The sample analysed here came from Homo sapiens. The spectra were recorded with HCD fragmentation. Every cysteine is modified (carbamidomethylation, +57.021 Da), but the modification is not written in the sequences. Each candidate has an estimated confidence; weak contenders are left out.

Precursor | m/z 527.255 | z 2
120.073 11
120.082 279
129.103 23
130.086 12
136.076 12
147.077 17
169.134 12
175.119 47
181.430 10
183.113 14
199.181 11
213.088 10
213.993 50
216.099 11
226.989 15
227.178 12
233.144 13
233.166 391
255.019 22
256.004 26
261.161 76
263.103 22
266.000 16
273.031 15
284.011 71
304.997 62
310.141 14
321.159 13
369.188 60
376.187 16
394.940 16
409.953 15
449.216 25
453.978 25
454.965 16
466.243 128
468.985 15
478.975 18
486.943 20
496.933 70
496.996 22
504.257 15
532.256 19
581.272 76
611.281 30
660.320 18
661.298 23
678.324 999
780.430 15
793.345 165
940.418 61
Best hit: IFDPDRYQ (very high)
PTMs: none
Formula: C48H68N12O15
Bond coverage: 7 of 7
From protein: EPM2A-interacting protein 1 (EPM2AIP1, Q7L775)
Species: Homo sapiens
Residues the ladder does not order: none
Labelled peaks: 120.082 (immonium F) | 136.076 (immonium Y) | 147.077 (y1) | 213.088 (internal DP) | 233.166 (a2) | 261.161 (b2) | 263.103 (internal FD) | 310.141 (y2) | 369.188 (internal PDR) | 376.187 (b3) | 449.216 (y3-17) | 466.243 (y3) | 532.256 (internal PDRY) | 581.272 (y4) | 661.298 (y5-17) | 678.324 (y5) | 793.345 (y6) | 940.418 (y7)